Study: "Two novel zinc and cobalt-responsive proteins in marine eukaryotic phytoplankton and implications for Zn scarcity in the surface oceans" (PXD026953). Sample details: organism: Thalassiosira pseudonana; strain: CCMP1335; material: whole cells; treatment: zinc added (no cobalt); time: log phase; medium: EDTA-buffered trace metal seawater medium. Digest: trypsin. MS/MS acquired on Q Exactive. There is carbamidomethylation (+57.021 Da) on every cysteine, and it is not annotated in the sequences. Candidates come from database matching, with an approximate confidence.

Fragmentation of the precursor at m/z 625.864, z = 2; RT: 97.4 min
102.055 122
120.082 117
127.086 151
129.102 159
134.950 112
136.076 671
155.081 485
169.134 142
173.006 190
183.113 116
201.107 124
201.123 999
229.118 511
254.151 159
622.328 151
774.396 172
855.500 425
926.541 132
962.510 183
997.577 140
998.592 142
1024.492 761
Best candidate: GPVAATIQAGPLR, good, 90%
PTMs: none | Elemental formula: C55H95N17O16 | Theoretical neutral mass: 1249.7143 Da | Matched intensity: 24% | Protein: Probable papain cysteine protease (THAPSDRAFT_268564, B8BWD8) | Protein positions: 197-209 | Precursor neutral mass: 1249.713 Da | Order not fixed by the main ion series: G1-P2, T6-R13
Labelled peaks: {"b2": 155.081, "y8": 855.500, "b3": 254.151, "a2": 127.086, "y10": 997.577, "y9": 926.541}